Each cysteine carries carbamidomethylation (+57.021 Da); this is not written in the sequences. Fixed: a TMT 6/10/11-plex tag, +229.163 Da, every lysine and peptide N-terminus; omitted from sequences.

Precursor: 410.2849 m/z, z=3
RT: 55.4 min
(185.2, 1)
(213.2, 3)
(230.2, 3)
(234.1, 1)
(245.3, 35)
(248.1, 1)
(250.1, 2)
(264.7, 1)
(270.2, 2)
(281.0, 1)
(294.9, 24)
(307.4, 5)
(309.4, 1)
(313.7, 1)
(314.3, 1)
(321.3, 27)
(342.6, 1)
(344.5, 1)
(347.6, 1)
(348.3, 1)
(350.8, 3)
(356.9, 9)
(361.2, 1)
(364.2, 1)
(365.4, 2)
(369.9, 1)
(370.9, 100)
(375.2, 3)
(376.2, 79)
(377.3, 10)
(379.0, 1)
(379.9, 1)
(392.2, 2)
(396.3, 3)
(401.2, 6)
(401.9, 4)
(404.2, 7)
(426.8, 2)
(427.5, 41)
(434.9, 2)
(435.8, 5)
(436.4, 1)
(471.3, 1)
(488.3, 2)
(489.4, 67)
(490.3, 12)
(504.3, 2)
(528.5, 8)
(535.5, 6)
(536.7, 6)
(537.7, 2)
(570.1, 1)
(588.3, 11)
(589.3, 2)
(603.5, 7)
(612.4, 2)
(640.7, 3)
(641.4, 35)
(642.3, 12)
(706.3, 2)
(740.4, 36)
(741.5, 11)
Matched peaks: y(2)^2 245.3; y(3)^2 294.9; b(4)^2 321.3; b(5)^2 370.9; y(1) 376.2; y(1) M+1 377.3; b(6)^2 427.5; y(2) 489.4; y(2) M+1 490.3; b(3) 528.5; y(3) 588.3; y(3) M+1 589.3; b(4) 641.4; b(4) M+1 642.3; b(5) 740.4; b(5) M+1 741.5
Candidate: LQGLVLK
How sure: near certain
Mods: only the fixed ones | Elemental formula: C52[13C]8H107N11[15N]2O13 | Matched intensity: 81% | Taxon: Homo sapiens | Residues the ladder does not order: L1-G3

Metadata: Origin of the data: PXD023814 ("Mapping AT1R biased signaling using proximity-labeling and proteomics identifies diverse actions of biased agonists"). Sample from Homo sapiens. Experimental condition: material: cells (streptavidin-enriched proximity-labeled proteins); genotype: doxycycline-inducible AT1R-APEX overexpression; extract: biotin-streptavidin enrichment; method: TMT multiplexed labeling, Orbitrap. The peptides come from proteins digested with trypsin. Method used for fragmentation: CID. Fragment masses are of low resolution, good to about 0.5 m/z.